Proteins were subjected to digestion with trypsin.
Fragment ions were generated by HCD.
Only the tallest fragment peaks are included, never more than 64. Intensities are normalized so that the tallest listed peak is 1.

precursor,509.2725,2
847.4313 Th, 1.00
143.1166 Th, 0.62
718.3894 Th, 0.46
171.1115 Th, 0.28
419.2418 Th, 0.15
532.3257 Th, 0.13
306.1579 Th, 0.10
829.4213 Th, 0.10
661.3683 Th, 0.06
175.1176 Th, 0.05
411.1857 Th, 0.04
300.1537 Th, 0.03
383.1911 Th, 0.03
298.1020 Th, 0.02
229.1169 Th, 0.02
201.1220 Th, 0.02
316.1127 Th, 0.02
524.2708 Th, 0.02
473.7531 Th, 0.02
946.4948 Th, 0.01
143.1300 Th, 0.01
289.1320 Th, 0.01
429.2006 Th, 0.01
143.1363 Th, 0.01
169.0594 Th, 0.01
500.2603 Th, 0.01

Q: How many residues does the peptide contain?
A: It has 9 residues.

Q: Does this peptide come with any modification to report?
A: No reportable modification.

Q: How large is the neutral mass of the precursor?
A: 1016.530 Da, where the mass equals 2 times (m/z − 1.00728).

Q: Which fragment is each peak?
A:
175.12,y1 +R
306.16,y2 +M
419.24,y3 +I
532.33,y4 +I
661.37,y5 +E
718.39,y6 +G
847.43,y7 +E
946.49,y8 +V
473.75,y8++
171.11,b2 +AV
300.15,b3 +E
289.13,y2-NH3
829.42,y7-H2O
143.12,a2
201.12,internal VE-CO
229.12,internal VE
298.10,internal EGE-H2O
316.11,internal EGE

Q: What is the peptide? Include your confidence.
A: AVEGEIIMR
Estimated probability: 99%

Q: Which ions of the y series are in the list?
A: y1, y2, y3, y4, y5, y6, y7 and y8.